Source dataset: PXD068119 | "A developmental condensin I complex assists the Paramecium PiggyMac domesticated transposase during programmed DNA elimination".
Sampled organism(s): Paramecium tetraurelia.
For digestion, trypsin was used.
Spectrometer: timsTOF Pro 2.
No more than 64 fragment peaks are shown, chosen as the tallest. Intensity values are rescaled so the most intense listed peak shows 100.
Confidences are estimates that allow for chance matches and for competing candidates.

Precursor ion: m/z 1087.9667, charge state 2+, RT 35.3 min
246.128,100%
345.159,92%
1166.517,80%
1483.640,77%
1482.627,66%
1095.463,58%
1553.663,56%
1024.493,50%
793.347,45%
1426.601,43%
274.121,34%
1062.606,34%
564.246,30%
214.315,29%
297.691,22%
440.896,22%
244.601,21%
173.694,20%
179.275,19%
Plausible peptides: {"C(cam)IAYNAGC(cam)VANSTGTAC(cam)QEK": "probable"}
Modified residues: carbamidomethylation on C1, carbamidomethylation on C8 and carbamidomethylation on C17
Chemical formula: C86H139N27O33S3
Calculated monoisotopic mass: 2173.9191 Da
Precursor error: -0.1 ppm
Share of listed intensity explained: 71%
Backbone bonds with an ion: 8 of 19
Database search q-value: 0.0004
Taxon: Paramecium tetraurelia
Precursor neutral mass: 2173.919 Da
Order not shown by the fragments: C1-I2, Y4-N5, G7-V9, N11-T13, G14-A16, C17-K20
Identified fragments:
246.128 a2
274.121 b2
345.159 b3
564.246 y4
793.347 y7
1095.463 y10
1166.517 y11
1482.627 y14
1483.640 y14 isotope
1553.663 y15